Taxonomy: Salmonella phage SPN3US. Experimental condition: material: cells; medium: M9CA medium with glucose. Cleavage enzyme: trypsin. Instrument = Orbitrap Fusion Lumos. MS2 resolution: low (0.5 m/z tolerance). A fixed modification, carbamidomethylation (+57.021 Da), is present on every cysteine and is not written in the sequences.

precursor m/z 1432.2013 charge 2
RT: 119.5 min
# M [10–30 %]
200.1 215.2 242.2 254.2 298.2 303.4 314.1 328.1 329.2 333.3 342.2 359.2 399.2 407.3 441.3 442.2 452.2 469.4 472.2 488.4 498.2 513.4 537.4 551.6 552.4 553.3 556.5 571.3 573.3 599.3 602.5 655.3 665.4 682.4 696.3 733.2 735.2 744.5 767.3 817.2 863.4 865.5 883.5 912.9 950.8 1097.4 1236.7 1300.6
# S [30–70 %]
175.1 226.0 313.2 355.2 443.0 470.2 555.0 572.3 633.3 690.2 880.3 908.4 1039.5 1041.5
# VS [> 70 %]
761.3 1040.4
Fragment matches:
226.0  a2
254.2  b2
333.3  y2
355.2  b3
442.2  a4
452.2  b4-H2O
470.2  b4
633.3  b5
690.2  b6
761.3  b7
767.3  y6
863.4  y7-NH3
880.3  y7
908.4  b8
1300.6  y11
Interpretation: (+26.02)-NLTDYGAFVDLGGVDGLLHITDM(+15.99)AWK
Confidence: 0.40